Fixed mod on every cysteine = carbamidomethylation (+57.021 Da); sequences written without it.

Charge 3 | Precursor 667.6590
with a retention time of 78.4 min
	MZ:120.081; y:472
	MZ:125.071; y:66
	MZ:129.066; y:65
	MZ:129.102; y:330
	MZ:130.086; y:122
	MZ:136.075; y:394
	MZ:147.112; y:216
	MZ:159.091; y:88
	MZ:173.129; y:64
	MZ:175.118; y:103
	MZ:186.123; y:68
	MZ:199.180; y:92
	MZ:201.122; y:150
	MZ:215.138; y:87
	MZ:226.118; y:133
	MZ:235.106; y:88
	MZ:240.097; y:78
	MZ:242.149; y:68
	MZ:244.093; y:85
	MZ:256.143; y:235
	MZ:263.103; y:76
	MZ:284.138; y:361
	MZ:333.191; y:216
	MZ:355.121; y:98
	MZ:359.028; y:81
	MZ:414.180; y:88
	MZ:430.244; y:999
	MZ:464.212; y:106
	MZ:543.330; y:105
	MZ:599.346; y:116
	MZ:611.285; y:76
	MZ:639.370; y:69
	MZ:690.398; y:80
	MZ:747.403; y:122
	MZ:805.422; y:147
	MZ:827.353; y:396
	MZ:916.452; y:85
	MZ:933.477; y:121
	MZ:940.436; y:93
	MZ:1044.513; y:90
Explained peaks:
| m/z | ion |
|---|---|
| 430.244 | y3 |
| 120.081 | Imm-F |
| 827.353 | b7 |
| 136.075 | Imm-Y |
| 284.138 | internal PW |
| 129.102 | y1-H2O |
| 256.143 | internal PW-CO |
| 333.191 | y2 |
| 147.112 | y1 |
| 805.422 | y6 |
| 130.086 | y1-NH3 |
| 933.477 | y7 |
| 464.212 | b4 |
| 543.330 | y4 |
| 940.436 | b8 |
| 1044.513 | y8-NH3 |
| 235.106 | internal DF-CO |
| 159.091 | Imm-W |
| 414.180 | b7^2 |
| 244.093 | internal QD |
| 916.452 | y7-NH3 |
| 690.398 | y5 |
| 263.103 | internal DF |
| 611.285 | b5 |
| 186.123 | internal GK |
| 242.149 | internal IQ |
Leading candidate: YGKDFTDIQQDFLPWK, probability 99%
Elemental formula: C95H133N21O27
Backbone bonds with an ion: 11 of 15
Organism: Mus musculus
Measured neutral mass: 1999.955 Da

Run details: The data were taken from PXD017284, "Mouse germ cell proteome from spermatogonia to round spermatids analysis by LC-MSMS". Source species: Mus musculus. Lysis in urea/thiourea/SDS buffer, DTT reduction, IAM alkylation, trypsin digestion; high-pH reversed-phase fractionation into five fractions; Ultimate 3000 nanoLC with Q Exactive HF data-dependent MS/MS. Conditions of this sample: material: male germ cells; fraction: fraction 4. Digest: trypsin. The instrument was Q Exactive HF, and the fragmentation method was HCD.